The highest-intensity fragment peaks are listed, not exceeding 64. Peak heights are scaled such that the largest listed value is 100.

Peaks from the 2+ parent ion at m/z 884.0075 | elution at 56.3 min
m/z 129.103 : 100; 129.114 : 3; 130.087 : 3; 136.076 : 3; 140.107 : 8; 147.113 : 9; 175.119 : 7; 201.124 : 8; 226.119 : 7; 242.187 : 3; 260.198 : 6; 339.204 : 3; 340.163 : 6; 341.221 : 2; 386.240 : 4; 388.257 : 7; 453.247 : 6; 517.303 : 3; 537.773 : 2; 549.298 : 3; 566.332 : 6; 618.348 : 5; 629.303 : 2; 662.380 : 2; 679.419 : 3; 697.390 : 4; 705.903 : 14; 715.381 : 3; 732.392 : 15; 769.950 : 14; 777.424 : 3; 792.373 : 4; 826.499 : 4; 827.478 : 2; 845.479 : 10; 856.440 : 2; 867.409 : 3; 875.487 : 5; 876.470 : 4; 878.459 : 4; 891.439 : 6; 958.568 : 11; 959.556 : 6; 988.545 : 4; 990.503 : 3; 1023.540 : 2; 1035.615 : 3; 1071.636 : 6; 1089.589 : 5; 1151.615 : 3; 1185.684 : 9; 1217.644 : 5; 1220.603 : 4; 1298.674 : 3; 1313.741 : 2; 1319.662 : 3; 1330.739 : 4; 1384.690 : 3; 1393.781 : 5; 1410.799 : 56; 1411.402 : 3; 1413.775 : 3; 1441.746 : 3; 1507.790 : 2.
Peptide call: DLKPQNLLINTEGAIK
Certainty: firm
Lower-ranked matches: none in contention
Modifications: none
Molecular formula: C78H135N21O25
Mass error: +3.8 ppm
Share of listed intensity explained: 75%
Bond coverage: 14 of 15
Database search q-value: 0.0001
Species: Homo sapiens
Annotated peaks:
m/z 129.103 : 100 y1-H2O; 129.114 : 3 ?; 130.087 : 3 y1-NH3; 136.076 : 3 ?; 140.107 : 8 ?; 147.113 : 9 y1; 175.119 : 7 ?; 201.124 : 8 a2; 226.119 : 7 internal PQ; 242.187 : 3 y2-H2O; 260.198 : 6 y2; 339.204 : 3 b3-H2O; 340.163 : 6 internal PQN; 341.221 : 2 internal NLL; 386.240 : 4 ?; 388.257 : 7 y4; 453.247 : 6 internal PQNL; 517.303 : 3 y5; 537.773 : 2 ?; 549.298 : 3 ?; 566.332 : 6 b10-H2O(2+); 618.348 : 5 y6; 629.303 : 2 ?; 662.380 : 2 ?; 679.419 : 3 internal PQNLLI; 697.390 : 4 y13-NH3(2+); 705.903 : 14 y13(2+); 715.381 : 3 ?; 732.392 : 15 y7; 769.950 : 14 y14(2+); 777.424 : 3 ?; 792.373 : 4 ?; 826.499 : 4 y15(2+); 827.478 : 2 y8-H2O; 845.479 : 10 y8; 856.440 : 2 ?; 867.409 : 3 ?; 875.487 : 5 p-NH3(2+); 876.470 : 4 ?; 878.459 : 4 ?; 891.439 : 6 ?; 958.568 : 11 y9; 959.556 : 6 ?; 988.545 : 4 ?; 990.503 : 3 ?; 1023.540 : 2 ?; 1035.615 : 3 b9; 1071.636 : 6 y10; 1089.589 : 5 ?; 1151.615 : 3 ?; 1185.684 : 9 y11; 1217.644 : 5 ?; 1220.603 : 4 ?; 1298.674 : 3 ?; 1313.741 : 2 y12; 1319.662 : 3 ?; 1330.739 : 4 ?; 1384.690 : 3 ?; 1393.781 : 5 y13-NH3; 1410.799 : 56 y13; 1411.402 : 3 ?; 1413.775 : 3 ?; 1441.746 : 3 ?; 1507.790 : 2 b14.

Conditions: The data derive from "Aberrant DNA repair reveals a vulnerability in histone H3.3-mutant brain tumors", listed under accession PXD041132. Material from Homo sapiens was analysed. The sample: strain: U2OS; material: cells (histone gel bands from total extract). Digest: trypsin. How were the spectra acquired? On Q Exactive HF, using HCD.